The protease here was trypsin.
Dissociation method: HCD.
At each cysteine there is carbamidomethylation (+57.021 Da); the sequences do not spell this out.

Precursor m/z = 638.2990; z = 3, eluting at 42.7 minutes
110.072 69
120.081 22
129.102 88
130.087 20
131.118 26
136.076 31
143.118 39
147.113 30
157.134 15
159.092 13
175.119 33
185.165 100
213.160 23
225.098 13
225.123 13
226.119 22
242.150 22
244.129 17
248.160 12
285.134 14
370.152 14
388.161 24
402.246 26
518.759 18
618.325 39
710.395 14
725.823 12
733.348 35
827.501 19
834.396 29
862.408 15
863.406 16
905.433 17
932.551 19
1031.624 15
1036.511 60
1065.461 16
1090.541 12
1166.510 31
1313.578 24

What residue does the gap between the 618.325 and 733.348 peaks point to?
Spacing 115.023 -> aspartate (D), residue mass 115.027.

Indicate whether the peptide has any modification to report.
No modifications to list.

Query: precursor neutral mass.
Multiplying (m/z − 1.00728) by 3 gives a neutral mass of 1911.875 Da.

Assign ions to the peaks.
- 110.072: imm H
- 120.081: imm F
- 136.076: imm Y
- 175.119: y1
- 185.165: a2
- 213.160: b2
- 225.098: int. SH
- 285.134: int. HF
- 370.152: int. YSH-18
- 388.161: int. YSH
- 402.246: y3
- 618.325: y5
- 725.823: y12^2
- 733.348: y6
- 834.396: y7
- 905.433: y8
- 1065.461: y9
- 1166.510: y10
- 1313.578: y11

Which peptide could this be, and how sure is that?
VIYSHFTCATDTDNIR (confidence 99%)

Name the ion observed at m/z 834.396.
At m/z 834.396: y7, corresponding to the last 7 residues (TDTDNIR), charge 1+.

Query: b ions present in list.
b2.

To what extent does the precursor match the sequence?
Theory gives m/z 638.3001; the error is then -1.7 ppm.

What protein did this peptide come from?
Guanine nucleotide-binding protein subunit alpha-14 (GNA14, O95837), residues 319 to 334.